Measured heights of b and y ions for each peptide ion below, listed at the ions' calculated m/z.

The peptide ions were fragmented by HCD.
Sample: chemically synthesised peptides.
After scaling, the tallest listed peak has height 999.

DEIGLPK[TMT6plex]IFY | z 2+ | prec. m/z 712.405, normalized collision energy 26
245.077 190 b2
329.150 50 y2
358.161 70 b3
415.182 290 b4
448.776 80 y5++
491.792 20 b7++
505.318 10 y6++
528.266 110 b5
548.334 20 b8++
590.371 50 y8++
621.868 10 b9++
799.492 20 y4
896.544 999 y5
982.577 30 b7
1009.628 40 y6
1066.650 230 y7
1095.661 40 b8
1179.734 30 y8

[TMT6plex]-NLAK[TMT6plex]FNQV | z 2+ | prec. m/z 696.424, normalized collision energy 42
246.145 30 y2
344.213 999 b1
360.188 10 y3
443.300 290 b4++
457.297 679 b2
516.834 160 b5++
528.334 609 b3
573.855 420 b6++
637.885 110 b7++
864.514 120 y5
885.592 40 b4
935.551 130 y6
1048.635 60 y7

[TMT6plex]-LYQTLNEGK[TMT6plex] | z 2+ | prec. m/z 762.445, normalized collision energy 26
343.254 999 b1
376.276 185 y1
433.297 803 y2
506.318 525 b2
562.340 227 y3
634.376 505 b3
676.383 474 y4
735.424 330 b4
789.467 360 y5
848.508 299 b5
890.514 577 y6
962.551 196 b6
1018.573 453 y7
1091.593 474 b7
1148.615 103 b8
1181.636 844 y8

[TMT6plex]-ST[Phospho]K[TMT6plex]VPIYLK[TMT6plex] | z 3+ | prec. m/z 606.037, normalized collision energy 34
317.202 50 b1
376.276 210 y1
428.241 190 b3++
431.784 50 y5++
477.775 999 b4++
489.360 140 y2
498.216 70 b2
526.301 30 b5++
582.843 90 b6++
652.423 260 y3
659.947 330 y7++
664.375 30 b7++
765.507 50 y4
862.560 729 y5
954.543 20 b4
961.628 40 y6